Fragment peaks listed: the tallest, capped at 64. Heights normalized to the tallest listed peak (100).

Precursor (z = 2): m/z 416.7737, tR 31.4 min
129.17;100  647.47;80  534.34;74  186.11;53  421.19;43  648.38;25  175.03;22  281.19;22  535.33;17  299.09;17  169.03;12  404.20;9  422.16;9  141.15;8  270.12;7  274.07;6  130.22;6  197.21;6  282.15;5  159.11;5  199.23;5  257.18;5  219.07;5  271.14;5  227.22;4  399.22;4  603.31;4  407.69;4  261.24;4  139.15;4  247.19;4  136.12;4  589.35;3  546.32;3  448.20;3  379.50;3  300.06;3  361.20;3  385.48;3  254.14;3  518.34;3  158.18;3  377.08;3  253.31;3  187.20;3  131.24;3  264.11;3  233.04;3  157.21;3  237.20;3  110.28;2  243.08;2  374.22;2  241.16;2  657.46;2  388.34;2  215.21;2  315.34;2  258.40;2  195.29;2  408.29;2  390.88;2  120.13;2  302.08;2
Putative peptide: GKLIFVR
Confidence: 0.99
Monoisotopic mass: 831.5331 Da | Bonds covered: 5 of 6 | Protein: Ubiquinol-cytochrome c reductase iron-sulfur subunit (petA, A0A1S1PAB1) | Position in protein: 69-75 | Taxon: Methylorubrum extorquens | Observed mass: 831.533 Da | Order not shown by the fragments: G1-K2
Fragment annotation: 647.47 [y5]; 534.34 [y4]; 186.11 [b2]; 421.19 [y3]; 648.38 [y5 13C]; 175.03 [y1]; 281.19 [b3-H2O]; 535.33 [y4 13C]; 299.09 [b3]; 169.03 [b2-NH3]; 404.20 [y3-NH3]; 422.16 [y3 13C]; 274.07 [y2]; 120.13 [Imm-F]

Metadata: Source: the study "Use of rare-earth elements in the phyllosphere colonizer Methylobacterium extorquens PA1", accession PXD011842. Sample source (organism): Methylorubrum extorquens PA1. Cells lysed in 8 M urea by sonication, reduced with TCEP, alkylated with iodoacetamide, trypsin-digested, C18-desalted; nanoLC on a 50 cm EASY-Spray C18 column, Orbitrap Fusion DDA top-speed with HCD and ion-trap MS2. The sample: strain: PA1; material: bacterial cells; setting: in planta (Arabidopsis thaliana phyllosphere). The protease here was trypsin. Acquisition details: instrument Orbitrap Fusion, fragmentation HCD. Fragment masses are of low resolution, good to about 0.5 m/z.